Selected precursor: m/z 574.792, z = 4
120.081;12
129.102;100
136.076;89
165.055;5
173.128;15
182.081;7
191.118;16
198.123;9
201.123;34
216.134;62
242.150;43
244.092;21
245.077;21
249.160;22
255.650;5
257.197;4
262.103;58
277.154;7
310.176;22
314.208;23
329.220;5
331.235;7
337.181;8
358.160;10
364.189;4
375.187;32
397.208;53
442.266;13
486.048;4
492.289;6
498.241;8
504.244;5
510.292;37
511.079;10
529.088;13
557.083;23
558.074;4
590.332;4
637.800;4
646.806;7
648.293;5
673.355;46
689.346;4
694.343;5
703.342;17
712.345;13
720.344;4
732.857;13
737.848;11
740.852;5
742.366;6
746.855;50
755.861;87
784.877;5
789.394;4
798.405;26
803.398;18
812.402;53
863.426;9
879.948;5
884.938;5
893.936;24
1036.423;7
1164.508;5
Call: AFKKDTGDTRESSSIYISKY, 99%
Matched intensity: 68%
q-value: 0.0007
Protein: UDP-glucose 6-dehydrogenase (UGDH, O60701)
Protein positions: 337-356
Order taken from the database: A1-D5, G7-D8, T9-S13
Interpreted peaks:
182.081 y1
310.176 y2
397.208 y3
510.292 y4
255.650 y4++
673.355 y5
337.181 y5++
803.398 y14++
590.332 b5
863.426 b8
712.345 b13++
755.861 b14++
504.244 b14+++
812.402 b15++
893.936 b16++
703.342 b13-H2O++
746.855 b14-H2O++
884.938 b16-H2O++
191.118 a2
173.128 int. SI-CO
198.123 int. SK-H2O
201.123 int. SI
216.134 int. SK
244.092 int. SSS-H2O
249.160 int. IY-CO
257.197 int. KK
262.103 int. SSS
277.154 int. IY
329.220 int. ISK
364.189 int. SIY
375.187 int. SSSI
120.081 immonium F
136.076 immonium Y

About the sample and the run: Organisms in this study: Escherichia coli and Homo sapiens. Conditions of this sample: strain: A549; material: cells. These peptides were analyzed without prior protease digestion. Instrument: Orbitrap Exploris 480 (fragmentation by HCD).